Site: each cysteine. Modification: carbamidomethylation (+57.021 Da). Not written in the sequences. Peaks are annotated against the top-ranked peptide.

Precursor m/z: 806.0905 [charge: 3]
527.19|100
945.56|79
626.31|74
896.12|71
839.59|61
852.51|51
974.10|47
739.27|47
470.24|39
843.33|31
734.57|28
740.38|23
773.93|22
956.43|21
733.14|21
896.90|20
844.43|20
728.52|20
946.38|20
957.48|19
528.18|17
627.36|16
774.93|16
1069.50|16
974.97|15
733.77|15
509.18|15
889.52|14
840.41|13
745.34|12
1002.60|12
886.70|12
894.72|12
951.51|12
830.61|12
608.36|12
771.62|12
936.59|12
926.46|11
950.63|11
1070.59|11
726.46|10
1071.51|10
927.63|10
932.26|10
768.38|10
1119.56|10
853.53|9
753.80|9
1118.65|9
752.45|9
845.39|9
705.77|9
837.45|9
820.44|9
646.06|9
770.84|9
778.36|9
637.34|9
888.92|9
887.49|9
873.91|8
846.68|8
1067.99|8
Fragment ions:
| m/z | ion |
|---|---|
| 470.24 | y4 |
| 527.19 | y5 |
| 626.31 | y6 |
| 739.27 | y7 |
| 852.51 | y8 |
| 951.51 | y9 |
| 950.63 | y18 2+ |
| 745.34 | b7 |
| 839.59 | b16 2+ |
| 896.12 | b17 2+ |
| 945.56 | b18 2+ |
| 974.10 | b19 2+ |
| 1002.60 | b20 2+ |
| 1067.99 | b21 2+ |
| 1118.65 | b22 2+ |
| 528.18 | y5 13C |
| 627.36 | y6 13C |
| 740.38 | y7 13C |
| 853.53 | y8 13C |
Candidates:
#1 AMQDAEVSK(+4.03)SDIGEVILVGGMTR(+6.02) 99%
Matched intensity: 54%
Bond coverage: 11 of 22
Source protein: Stress-70 protein, mitochondrial (HSPA9, P38646)
Measured neutral mass: 2415.250 Da

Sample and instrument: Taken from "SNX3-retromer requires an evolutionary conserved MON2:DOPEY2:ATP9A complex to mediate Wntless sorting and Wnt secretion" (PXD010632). The sample material stems from Homo sapiens. Recorded for this sample: strain: RPE-1; material: cell lysate; extract: GFP nanotrap immunoprecipitation; silac channels: GFP (light), GFP-SNX3 (medium), GFP-SNX12 (heavy). Protease for the digest: trypsin. Mass spectrometer LTQ Orbitrap Velos, fragmentation CID. Low-resolution MS/MS; allow 0.5 m/z on fragment masses.